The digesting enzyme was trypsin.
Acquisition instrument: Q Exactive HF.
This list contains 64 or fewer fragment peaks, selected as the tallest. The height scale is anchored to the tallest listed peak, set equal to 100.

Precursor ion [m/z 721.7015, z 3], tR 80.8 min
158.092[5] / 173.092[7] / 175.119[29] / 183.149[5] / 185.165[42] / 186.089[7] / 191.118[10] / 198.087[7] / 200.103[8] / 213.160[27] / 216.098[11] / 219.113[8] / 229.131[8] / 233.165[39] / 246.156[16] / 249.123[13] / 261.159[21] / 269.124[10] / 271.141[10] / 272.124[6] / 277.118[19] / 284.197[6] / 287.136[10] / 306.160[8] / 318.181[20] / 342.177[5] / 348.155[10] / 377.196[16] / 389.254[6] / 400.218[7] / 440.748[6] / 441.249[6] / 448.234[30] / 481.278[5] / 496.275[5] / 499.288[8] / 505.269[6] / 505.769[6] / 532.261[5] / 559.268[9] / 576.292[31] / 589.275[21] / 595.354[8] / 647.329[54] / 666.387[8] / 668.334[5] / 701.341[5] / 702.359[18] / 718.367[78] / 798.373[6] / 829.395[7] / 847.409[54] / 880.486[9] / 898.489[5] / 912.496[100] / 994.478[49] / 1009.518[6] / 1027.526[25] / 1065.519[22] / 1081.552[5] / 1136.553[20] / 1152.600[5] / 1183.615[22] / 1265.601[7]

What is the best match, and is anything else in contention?
IVANTLANTEAAFEAAQAMAR [99%]

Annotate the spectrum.
- 158.092: y1-NH3
- 175.119: y1
- 185.165: a2
- 186.089: int(AN)
- 191.118: int(AF-CO)
- 198.087: int(NT-H2O)
- 200.103: int(AQ)
- 213.160: b2
- 216.098: int(NT)
- 219.113: int(AF)
- 229.131: y2-NH3
- 246.156: y2
- 249.123: int(FE-CO)
- 269.124: int(ANT-H2O)
- 271.141: int(AAQ)
- 272.124: int(EAA)
- 277.118: int(FE)
- 284.197: b3
- 287.136: int(ANT)
- 342.177: int(AAQA)
- 348.155: int(AFE)
- 377.196: y3
- 400.218: int(ANTL)
- 448.234: y4
- 481.278: b5-H2O
- 499.288: b5
- 559.268: y5-NH3
- 576.292: y5
- 647.329: y6
- 666.387: b7-NH3
- 701.341: y7-NH3
- 718.367: y7
- 829.395: y8-H2O
- 847.409: y8
- 880.486: b9-H2O
- 994.478: y9
- 1065.519: y10
- 1081.552: b11-NH3
- 1136.553: y11
- 1152.600: b12-NH3
- 1265.601: y12